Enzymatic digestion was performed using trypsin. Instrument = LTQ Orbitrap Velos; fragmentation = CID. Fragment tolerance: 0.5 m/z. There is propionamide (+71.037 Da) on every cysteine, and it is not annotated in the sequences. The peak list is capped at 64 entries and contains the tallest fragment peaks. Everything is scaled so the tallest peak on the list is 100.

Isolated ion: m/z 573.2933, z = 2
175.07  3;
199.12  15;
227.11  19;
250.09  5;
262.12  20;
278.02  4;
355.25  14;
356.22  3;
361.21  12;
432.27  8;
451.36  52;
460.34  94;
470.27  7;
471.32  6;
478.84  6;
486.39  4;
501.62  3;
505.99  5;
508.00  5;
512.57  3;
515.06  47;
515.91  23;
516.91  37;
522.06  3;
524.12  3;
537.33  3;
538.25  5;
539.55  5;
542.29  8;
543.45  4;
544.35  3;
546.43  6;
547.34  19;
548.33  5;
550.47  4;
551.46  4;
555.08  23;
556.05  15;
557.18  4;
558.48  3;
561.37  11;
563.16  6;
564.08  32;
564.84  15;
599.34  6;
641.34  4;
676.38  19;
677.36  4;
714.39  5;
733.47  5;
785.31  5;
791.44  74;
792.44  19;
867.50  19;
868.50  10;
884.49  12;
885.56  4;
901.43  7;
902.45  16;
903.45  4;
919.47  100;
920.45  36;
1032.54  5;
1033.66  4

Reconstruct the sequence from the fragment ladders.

Precursor m/z 573.2933, charge 2+, neutral mass 1144.572 Da.

y ladder (C-terminus first), start = water + proton (19.018):
y1 175.07: +156.05 = R
y2 262.12: +87.05 = S
y3 361.21: +99.09 = V
y4 432.27: +71.06 = A
y5 547.34: +115.07 = D
y6 676.38: +129.04 = E
y7 791.44: +115.06 = D
y8 919.47: +128.03 = K/Q
y9 1032.54: +113.07 = L/I
How far from the last y ion to MH+? 113.04 = L/I

b ladder as read from the N-terminus, with a proton (1.007) as the base:
b2 227.11: +226.10 = a gap, perhaps E + P, or L/I + L/I
b3 355.25: +128.14 = K/Q
b4 470.27: +115.02 = D
b5 599.34: +129.07 = E
b6 714.39: +115.05 = D
b7 785.31: +70.92 = A
b8 884.49: +99.18 = V
From: last b ion; to: whole peptide (MH+ - H2O); difference: 243.08 = a gap, perhaps D + K/Q, or E + N, or G + W, or R + S

The peptide matched here is ILQDEDAVSR; its mass is calculated as 1144.572 Da. The steps do not tell L from I or K from Q, so the letters chosen there are not shown by the ladders.

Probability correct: 0.99
Peak identities:
y1 +R 175.07
y2 +S 262.12
y3 +V 361.21
y4 +A 432.27
y5 +D 547.34
y6 +E 676.38
y7 +D 791.44
y8 +Q 919.47
y8^2 460.34
y9 +L 1032.54
y9^2 516.91
b2 +IL 227.11
b3 +Q 355.25
b4 +D 470.27
b5 +E 599.34
b6 +D 714.39
b7 +A 785.31
b8 +V 884.49
y8-H2O 901.43
y8-NH3 902.45
y8-H2O^2 451.36
b8-NH3 867.50
a2 199.12
parent-H2O^2 564.08
b3 M+1 356.22
y5 M+1 548.33
y6 M+1 677.36
y7 M+1 792.44
b8-NH3 M+1 868.50
b8 M+1 885.56
y8-NH3 M+1 903.45
y8 M+1 920.45
y9 M+1 1033.66